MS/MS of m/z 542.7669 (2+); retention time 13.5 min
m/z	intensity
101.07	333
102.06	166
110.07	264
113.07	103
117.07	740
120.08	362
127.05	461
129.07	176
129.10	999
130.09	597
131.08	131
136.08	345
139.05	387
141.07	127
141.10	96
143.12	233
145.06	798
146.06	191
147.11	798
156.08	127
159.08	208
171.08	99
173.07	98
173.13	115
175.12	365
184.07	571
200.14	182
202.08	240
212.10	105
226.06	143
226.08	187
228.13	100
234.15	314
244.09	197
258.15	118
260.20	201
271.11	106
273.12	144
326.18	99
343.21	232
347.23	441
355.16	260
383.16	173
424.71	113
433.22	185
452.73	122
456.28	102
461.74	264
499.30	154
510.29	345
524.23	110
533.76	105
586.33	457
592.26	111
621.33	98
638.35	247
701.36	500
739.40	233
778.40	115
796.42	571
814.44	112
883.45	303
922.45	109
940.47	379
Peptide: GSGSGTQYSLK
Estimated confidence: 99%
Modifications: none
Molecular formula: C45H73N13O18
Calculated monoisotopic mass: 1083.5197 Da
Precursor error: -0.4 ppm
Matched intensity: 59%
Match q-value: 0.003
Precursor neutral mass: 1083.519 Da
Specificity: one end was not made by the enzyme
Order not fixed by the main ion series: G1-S2
Peaks accounted for: y1 147.11 | y2 260.20 | y3 347.23 | y4 510.29 | y5 638.35 | y6 739.40 | y7 796.42 | y8 883.45 | y9 940.47 | b2 145.06 | b3 202.08 | y1-H2O 129.10 | y1-NH3 130.09 | y5-NH3 621.33 | y8-H2O++ 433.22 | y9-H2O 922.45 | y9-H2O++ 461.74 | b2-H2O 127.05 | b3-H2O 184.07 | b4-H2O 271.11 | a2 117.07 | prec-H2O++ 533.76 | int(GT-CO) 131.08 | int(GT-H2O) 141.07 | int(GT) 159.08 | imm. Q 101.07 | imm. Y 136.08

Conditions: The digesting enzyme was trypsin. Setup: Q Exactive HF, HCD.